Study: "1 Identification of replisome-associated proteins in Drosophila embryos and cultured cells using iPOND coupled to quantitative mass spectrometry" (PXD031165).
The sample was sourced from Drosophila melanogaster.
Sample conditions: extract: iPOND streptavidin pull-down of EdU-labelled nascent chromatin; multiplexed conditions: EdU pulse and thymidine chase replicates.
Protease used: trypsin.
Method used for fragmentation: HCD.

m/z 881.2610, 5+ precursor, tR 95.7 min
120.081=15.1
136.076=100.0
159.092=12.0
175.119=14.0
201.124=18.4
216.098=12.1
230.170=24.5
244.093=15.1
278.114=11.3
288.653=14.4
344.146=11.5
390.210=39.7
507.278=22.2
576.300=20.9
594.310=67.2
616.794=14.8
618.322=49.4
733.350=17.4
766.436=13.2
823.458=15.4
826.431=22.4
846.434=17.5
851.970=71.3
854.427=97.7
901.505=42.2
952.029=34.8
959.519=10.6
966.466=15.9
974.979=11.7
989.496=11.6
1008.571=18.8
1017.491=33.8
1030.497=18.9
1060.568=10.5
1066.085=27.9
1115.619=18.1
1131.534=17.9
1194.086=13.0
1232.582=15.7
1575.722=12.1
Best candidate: NYSPYYNTIDDLK[TMT6plex]DQIVDLTVGNNK[TMT6plex]TLLDIDNTR
ID confidence: very strong
Mods: a TMT 6/10/11-plex tag on K13 and a TMT 6/10/11-plex tag on K25; Theoretical neutral mass: 4401.2746 Da; Precursor mass error: -1.4 ppm; Share of listed intensity explained: 62%; Bonds covered: 18 of 33; Protein: Keratin, type I cytoskeletal 9 (KRT9, P35527); Location: 200-233; Species: Homo sapiens; Precursor neutral mass: 4401.269 Da; Residues whose order the peaks leave open: N1-Y2, S3-D14, N24-K25, I30-D31, N32-T33
Annotation: 136.076 is immonium Y, 175.119 is y1, 201.124 is internal TV, 216.098 is internal NT, 230.170 is cleaved tag, 244.093 is internal DQ, 278.114 is b2, 344.146 is internal IDD, 390.210 is y3, 618.322 is y5, 733.350 is y6, 766.436 is y11++, 823.458 is y12++, 846.434 is y7, 851.970 is y13++, 901.505 is y14++, 952.029 is y15++, 959.519 is y8, 966.466 is b14++, 1008.571 is y16++, 1030.497 is b15++, 1060.568 is y9, 1066.085 is y17++, 1115.619 is y18++, 1194.086 is b18++